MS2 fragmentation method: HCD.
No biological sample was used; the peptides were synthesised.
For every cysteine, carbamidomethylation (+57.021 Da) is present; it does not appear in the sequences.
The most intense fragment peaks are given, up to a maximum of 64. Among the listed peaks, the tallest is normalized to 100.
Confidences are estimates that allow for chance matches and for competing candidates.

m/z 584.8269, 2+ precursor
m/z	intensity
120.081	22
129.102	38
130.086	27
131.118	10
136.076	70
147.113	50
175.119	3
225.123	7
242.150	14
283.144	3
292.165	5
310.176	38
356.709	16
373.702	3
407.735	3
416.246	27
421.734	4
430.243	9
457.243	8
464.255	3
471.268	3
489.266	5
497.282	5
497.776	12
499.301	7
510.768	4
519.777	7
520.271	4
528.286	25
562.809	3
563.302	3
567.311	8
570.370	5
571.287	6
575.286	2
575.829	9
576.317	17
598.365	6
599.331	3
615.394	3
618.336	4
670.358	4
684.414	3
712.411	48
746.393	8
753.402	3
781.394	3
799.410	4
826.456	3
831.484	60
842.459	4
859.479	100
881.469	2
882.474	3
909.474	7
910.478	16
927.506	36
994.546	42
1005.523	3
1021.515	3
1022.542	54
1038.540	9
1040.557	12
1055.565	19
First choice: IQTRVNFYK (confidence 99%)
Modified residues: none | Chemical formula: C54H85N15O14 | Precursor error: -0.7 ppm | Explained intensity: 83% | Backbone bonds with an ion: 8 of 8 | Measured neutral mass: 1167.639 Da | Residues the ladder does not order: none
Fragment assignments:
120.081	22	imm(F)
129.102	38	y1-H2O
130.086	27	y1-NH3
131.118	10	unknown
136.076	70	imm(Y)
147.113	50	y1
175.119	3	unknown
225.123	7	b2-NH3
242.150	14	b2
283.144	3	unknown
292.165	5	y2-H2O
310.176	38	y2
356.709	16	b6++
373.702	3	unknown
407.735	3	unknown
416.246	27	unknown
421.734	4	b7-NH3++
430.243	9	b7++
457.243	8	y3
464.255	3	y7++
471.268	3	int(TRVN)
489.266	5	unknown
497.282	5	unknown
497.776	12	unknown
499.301	7	b4
510.768	4	unknown
519.777	7	y8-NH3++
520.271	4	unknown
528.286	25	y8++
562.809	3	unknown
563.302	3	unknown
567.311	8	unknown
570.370	5	a5
571.287	6	y4
575.286	2	unknown
575.829	9	unknown
576.317	17	precursor-NH3++
598.365	6	b5
599.331	3	unknown
615.394	3	unknown
618.336	4	unknown
670.358	4	y5
684.414	3	a6
712.411	48	b6
746.393	8	unknown
753.402	3	unknown
781.394	3	unknown
799.410	4	unknown
826.456	3	y6
831.484	60	a7
842.459	4	b7-NH3
859.479	100	b7
881.469	2	unknown
882.474	3	unknown
909.474	7	unknown
910.478	16	y7-NH3
927.506	36	y7
994.546	42	a8
1005.523	3	b8-NH3
1021.515	3	unknown
1022.542	54	b8
1038.540	9	y8-NH3
1040.557	12	unknown
1055.565	19	y8